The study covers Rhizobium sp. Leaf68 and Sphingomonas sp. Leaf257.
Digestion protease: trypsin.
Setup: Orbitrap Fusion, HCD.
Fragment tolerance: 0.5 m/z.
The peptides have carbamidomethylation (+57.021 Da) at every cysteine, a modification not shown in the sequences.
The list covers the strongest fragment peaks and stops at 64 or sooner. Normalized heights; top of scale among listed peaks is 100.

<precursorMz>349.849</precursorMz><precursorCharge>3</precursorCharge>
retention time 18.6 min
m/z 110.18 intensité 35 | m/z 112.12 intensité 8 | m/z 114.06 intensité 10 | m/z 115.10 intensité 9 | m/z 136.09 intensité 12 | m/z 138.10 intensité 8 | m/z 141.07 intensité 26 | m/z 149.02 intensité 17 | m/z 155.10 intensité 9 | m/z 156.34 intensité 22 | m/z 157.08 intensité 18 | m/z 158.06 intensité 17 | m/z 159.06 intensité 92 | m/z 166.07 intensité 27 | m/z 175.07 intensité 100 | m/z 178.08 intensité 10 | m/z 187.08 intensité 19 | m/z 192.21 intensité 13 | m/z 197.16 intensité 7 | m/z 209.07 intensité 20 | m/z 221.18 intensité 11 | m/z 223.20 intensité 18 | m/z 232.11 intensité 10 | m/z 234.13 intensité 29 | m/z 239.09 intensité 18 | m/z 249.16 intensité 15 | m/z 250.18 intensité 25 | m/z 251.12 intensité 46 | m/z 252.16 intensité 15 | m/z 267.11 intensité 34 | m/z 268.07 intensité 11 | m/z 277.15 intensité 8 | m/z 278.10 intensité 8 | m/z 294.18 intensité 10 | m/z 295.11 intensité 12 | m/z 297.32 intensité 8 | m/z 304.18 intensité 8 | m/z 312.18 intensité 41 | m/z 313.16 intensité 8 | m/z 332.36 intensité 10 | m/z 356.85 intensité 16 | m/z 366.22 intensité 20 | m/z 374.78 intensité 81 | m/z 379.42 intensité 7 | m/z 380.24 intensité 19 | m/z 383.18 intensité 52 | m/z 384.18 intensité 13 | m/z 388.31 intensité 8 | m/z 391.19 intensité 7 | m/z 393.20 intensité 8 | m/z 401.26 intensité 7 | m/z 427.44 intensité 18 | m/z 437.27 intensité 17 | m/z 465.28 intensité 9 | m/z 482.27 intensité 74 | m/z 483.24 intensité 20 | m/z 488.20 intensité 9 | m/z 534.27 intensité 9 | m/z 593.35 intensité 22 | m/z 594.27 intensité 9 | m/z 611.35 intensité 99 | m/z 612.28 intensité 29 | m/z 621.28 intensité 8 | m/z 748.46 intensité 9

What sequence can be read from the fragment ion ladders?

The precursor m/z of 349.849 at charge 3+ translates to a neutral mass of 1046.525 Da.

y ions read from the C-terminal end; the starting point is water plus a proton (19.018):
y1 175.07: +156.05 = R
y2 312.18: +137.11 = H
y3 383.18: +71.00 = A
y4 482.27: +99.09 = V
y5 611.35: +129.08 = E
y6 748.46: +137.11 = H
Delta (MH+ - last y): 299.07 = a gap that may be L/I + W (this step gives no order)

Together the steps give <gap 299.07>HEVAHR, with each open stretch written as its mass.

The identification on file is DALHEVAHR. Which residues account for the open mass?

299.07 = DAL (calculated 299.148)
Whole peptide: calculated 1046.526 Da, measured 1046.525.

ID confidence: 99%
Fragment assignments: 110.18: imm H, 157.08: y1-H2O or y2(2+), 159.06: a2, 175.07: y1, 187.08: b2, 294.18: y2-H2O, 295.11: y2-NH3, 297.32: y5-H2O(2+), 312.18: y2, 374.78: y6(2+), 383.18: y3, 384.18: y3 M+1, 437.27: b4 or b8(2+), 482.27: y4, 483.24: y4 M+1, 611.35: y5, 612.28: y5 M+1, 748.46: y6